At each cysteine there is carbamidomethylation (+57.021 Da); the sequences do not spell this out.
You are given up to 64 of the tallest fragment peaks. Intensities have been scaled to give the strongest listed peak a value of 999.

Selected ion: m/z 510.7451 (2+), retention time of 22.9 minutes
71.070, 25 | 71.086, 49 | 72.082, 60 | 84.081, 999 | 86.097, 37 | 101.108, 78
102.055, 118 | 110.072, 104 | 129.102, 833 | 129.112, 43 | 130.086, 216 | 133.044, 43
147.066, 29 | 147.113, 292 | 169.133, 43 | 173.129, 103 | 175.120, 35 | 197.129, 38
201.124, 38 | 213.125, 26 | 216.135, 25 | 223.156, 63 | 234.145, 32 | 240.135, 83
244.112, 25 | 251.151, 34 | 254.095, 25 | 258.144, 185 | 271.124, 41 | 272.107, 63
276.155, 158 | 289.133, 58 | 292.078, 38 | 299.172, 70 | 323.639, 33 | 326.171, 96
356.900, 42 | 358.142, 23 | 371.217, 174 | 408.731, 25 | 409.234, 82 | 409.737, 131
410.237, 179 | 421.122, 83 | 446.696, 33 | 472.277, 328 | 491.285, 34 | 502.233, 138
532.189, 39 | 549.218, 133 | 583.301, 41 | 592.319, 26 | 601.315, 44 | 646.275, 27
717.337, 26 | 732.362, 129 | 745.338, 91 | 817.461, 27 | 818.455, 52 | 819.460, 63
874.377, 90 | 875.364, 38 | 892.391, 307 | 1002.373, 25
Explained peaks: 147.113 [y1] | 276.155 [y2] | 472.277 [y4] | 601.315 [y5] | 732.362 [y6] | 892.391 [y7] | 446.696 [y7++] | 289.133 [b2] | 549.218 [b4] | 646.275 [b5] | 323.639 [b5++] | 745.338 [b6] | 874.377 [b7] | 129.102 [y1-H2O] | 130.086 [y1-NH3] | 258.144 [y2-H2O] | 875.364 [y7-NH3] | 271.124 [b2-H2O] | 272.107 [b2-NH3] | 532.189 [b4-NH3] | 101.108 [a1] | 502.233 [precursor-NH3++] | 326.171 [int EPV] | 358.142 [int MEP] | 421.122 [int CME] | 72.082 [immonium V] | 84.081 [immonium K-NH3] | 102.055 [immonium E] | 133.044 [immonium C(cam)]
Putative peptide: KCMEPVEK, probability 99%
Mods: only the fixed ones
Formula: C42H73N11O14S2
Theoretical neutral mass: 1019.4780 Da
Precursor error: -2.3 ppm
Intensity explained: 72%
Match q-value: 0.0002
Measured neutral mass: 1019.476 Da
Stretches of unproven order: none

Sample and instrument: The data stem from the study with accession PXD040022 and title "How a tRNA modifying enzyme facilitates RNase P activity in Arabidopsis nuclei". The material is from Nicotiana benthamiana. Experimental condition: material: leaves; extract: immunoprecipitation. The proteins had been digested by trypsin. These spectra were measured on Q Exactive.